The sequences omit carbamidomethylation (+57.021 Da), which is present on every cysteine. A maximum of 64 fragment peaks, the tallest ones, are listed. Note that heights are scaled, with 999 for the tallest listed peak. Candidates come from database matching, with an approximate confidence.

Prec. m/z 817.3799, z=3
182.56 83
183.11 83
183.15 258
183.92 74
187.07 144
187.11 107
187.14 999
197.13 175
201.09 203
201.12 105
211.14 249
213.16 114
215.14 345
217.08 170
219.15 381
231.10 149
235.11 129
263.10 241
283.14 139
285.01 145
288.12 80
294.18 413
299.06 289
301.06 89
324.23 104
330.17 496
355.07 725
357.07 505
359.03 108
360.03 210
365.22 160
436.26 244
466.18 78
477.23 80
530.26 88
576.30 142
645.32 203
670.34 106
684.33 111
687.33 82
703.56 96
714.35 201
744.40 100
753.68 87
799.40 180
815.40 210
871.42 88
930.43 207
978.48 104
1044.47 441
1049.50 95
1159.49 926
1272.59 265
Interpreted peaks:
- 294.18: y2 +FK
- 365.22: y3 +A
- 183.11: y3 2+
- 436.26: y4 +A
- 714.35: y6 +YD
- 815.40: y7 +T
- 930.43: y8 +D
- 1044.47: y9 +N
- 1159.49: y10 +D
- 1272.59: y11 +L
- 215.14: b2 +TL
- 330.17: b3 +D
- 477.23: b4 +F
- 576.30: b5 +V
- 978.48: b9
- 197.13: b2-H2O
- 645.32: b6-H2O
- 744.40: b7-H2O
- 187.14: a2
- 187.07: internal DA
- 187.11: internal VS
- 201.09: internal AE
- 201.12: internal VT
- 217.08: internal TD
- 235.11: internal DF-CO
- 263.10: internal DF
- 288.12: internal TDA
Match: TLDFVSVTDAELDNDTYDAAFK
Match confidence: very high
Close rivals: none found
Modifications: none
Formula: C108H160N24O41
Precursor error: +0.2 ppm
Share of listed intensity explained: 60%
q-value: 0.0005
Measured neutral mass: 2449.118 Da
Order not fixed by the main ion series: T1-L2, S6-D9, A10-E11, Y17-D18, F21-K22

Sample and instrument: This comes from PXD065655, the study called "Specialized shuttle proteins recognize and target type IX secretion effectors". The sample was obtained from Flavobacterium johnsoniae. Sample details: strain: CJ1827 (streptomycin-resistant derivative of ATCC 17061); material: cell lysate; medium: Casitone Yeast Extract (CYE); extract: anti-GFP co-immunoprecipitation after DSSO cross-linking. Proteins were cut into peptides with trypsin. Instrument for these spectra: Q Exactive Plus. Multiply charged fragments may be listed at their singly charged m/z, since the data were charge-deconvoluted.